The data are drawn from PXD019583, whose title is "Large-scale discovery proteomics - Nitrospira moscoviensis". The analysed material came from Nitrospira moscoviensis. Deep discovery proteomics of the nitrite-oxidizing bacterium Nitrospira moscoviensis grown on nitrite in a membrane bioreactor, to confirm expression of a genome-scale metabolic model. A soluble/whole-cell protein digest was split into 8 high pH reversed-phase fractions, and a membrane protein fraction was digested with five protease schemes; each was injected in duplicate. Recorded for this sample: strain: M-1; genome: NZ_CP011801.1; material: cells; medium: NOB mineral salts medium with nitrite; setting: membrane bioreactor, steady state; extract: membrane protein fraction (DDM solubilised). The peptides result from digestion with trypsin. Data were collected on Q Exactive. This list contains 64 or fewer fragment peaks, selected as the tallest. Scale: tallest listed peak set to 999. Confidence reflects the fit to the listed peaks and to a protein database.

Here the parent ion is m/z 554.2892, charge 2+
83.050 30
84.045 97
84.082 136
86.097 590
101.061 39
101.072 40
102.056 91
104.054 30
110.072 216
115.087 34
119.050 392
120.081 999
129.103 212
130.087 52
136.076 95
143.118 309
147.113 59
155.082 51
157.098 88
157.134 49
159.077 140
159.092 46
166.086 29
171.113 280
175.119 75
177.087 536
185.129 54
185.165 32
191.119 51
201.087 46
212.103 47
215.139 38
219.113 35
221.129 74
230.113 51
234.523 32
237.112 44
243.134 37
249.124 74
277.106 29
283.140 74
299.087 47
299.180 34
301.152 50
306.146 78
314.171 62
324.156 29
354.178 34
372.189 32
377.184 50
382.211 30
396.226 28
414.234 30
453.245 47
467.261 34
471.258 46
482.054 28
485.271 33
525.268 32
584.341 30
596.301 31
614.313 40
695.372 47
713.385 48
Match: VAAGTALEAFTG
Certainty: very high
Also possible: none found
Modified residues: none
Elemental formula: C49H78N12O17
Theoretical neutral mass: 1106.5608 Da
Precursor mass error: +2.8 ppm
Share of listed intensity explained: 65%
Cleavages seen: 6 of 11
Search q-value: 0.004
Protein's organism: Nitrospira moscoviensis
Order not fixed by the main ion series: V1-A2, A3-A6, T11-G12
Fragment ions:
ion	m/z
immonium E-H2O	84.05
immonium L/I	86.10
immonium E	102.06
immonium F	120.08
a2	143.12
internal AL-CO	157.13
y2-H2O	159.08
b2	171.11
y2	177.09
internal AL	185.13
internal AF-CO	191.12
internal EA	201.09
internal AGT-H2O	212.10
internal LE-CO	215.14
internal AF	219.11
internal FT-CO	221.13
internal AGT	230.11
internal LE	243.13
internal FT	249.12
internal AAGT	301.15
y3-H2O	306.15
internal ALE	314.17
y3	324.16
y4-H2O	377.18
b5-H2O	382.21
b6-H2O	453.25
b6	471.26
b7	584.34
b8-H2O	695.37
b8	713.39